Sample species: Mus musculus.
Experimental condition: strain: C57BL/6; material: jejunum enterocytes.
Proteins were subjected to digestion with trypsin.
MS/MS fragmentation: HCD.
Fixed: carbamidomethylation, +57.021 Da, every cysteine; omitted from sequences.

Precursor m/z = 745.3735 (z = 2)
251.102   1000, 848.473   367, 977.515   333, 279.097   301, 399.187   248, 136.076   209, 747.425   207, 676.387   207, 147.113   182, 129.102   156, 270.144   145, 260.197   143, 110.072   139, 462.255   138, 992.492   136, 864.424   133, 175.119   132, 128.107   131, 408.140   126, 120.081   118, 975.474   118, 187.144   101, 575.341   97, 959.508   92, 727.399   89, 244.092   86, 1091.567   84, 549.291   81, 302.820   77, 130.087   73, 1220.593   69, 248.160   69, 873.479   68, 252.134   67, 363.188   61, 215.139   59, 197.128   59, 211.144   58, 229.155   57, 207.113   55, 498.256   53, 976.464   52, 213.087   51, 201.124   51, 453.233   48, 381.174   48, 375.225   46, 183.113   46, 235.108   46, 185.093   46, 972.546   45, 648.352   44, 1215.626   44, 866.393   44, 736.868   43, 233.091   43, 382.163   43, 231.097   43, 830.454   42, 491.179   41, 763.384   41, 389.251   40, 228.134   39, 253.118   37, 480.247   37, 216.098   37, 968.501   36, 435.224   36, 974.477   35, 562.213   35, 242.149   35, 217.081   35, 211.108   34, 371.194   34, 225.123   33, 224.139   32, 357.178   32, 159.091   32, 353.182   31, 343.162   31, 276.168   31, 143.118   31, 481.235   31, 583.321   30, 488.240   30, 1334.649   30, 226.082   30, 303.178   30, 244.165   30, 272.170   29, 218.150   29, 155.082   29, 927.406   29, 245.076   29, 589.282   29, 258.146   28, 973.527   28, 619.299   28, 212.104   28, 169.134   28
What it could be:
#1 (ac)-INEVQTDVSVDTK | moderate, 65%
Observed mass: 1488.732 Da
What each peak is:
128.107	a(1)
129.102	y(1)-H2O
130.087	y(1)-NH3
147.113	y(1)
242.149	a(2)
248.160	y(2)
252.134	b(2)-H2O
253.118	b(2)-NH3
270.144	b(2)
343.162	int. NEV
357.178	int. EVQ
363.188	y(3)
371.194	a(3)
381.174	b(3)-H2O
382.163	b(3)-NH3
399.187	b(3)
462.255	y(4)
480.247	b(4)-H2O
481.235	b(4)-NH3
488.240	y(9)-NH3++
498.256	b(4)
549.291	y(5)
648.352	y(6)
736.868	precursor-NH3++
763.384	y(7)
864.424	y(8)
974.477	y(9)-H2O
975.474	y(9)-NH3
992.492	y(9)
1091.567	y(10)
1220.593	y(11)
1334.649	y(12)